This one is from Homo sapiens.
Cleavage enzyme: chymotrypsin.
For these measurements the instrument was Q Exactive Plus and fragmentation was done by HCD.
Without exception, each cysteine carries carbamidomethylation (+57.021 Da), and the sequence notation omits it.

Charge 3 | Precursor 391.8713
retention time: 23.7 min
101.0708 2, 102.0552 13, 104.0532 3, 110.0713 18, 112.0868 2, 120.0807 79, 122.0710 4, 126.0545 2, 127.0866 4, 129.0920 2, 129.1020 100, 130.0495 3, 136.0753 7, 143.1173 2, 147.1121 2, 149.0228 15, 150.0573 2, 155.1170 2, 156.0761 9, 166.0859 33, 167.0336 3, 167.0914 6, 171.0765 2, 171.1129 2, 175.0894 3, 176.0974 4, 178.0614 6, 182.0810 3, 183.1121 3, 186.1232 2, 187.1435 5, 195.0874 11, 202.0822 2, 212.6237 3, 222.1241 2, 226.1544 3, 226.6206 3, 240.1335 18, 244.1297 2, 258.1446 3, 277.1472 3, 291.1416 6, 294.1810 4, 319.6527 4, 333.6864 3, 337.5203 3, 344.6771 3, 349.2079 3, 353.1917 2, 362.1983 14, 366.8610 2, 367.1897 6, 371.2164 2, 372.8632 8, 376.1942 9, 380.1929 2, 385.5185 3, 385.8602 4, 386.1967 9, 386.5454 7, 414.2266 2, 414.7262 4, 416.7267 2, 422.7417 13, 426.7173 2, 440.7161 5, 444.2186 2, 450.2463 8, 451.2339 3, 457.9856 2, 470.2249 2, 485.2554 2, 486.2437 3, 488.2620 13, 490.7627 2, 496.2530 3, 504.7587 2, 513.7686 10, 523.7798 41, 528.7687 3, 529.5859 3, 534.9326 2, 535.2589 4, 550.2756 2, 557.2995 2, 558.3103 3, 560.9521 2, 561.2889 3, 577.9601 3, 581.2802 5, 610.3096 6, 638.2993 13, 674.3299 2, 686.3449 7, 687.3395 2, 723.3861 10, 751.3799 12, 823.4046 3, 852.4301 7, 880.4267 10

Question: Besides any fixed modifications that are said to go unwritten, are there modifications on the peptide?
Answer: No, there is none to report.

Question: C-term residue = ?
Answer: Phenylalanine, F.

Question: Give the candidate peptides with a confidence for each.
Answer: GHRTEGLEKF
Estimated confidence: very high, 99%
Runners-up: nothing close

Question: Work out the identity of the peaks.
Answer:
102.0552: immonium E
110.0713: immonium H
112.0868: immonium R-17
120.0807: immonium F
166.0859: y1
167.0914: a2
176.0974: b3^2+
195.0874: b2
226.6206: b4^2+
291.1416: b5^2+
294.1810: y2
319.6527: b6^2+
367.1897: b7-18^2+
372.8632: y9^3+
376.1942: b7^2+
386.1967: p-17^3+
440.7161: b8^2+
444.2186: int. RTEG
496.2530: b9-17^2+
504.7587: b9^2+
550.2756: y9-17^2+
581.2802: b5
638.2993: b6
723.3861: a7
751.3799: b7
852.4301: a8
880.4267: b8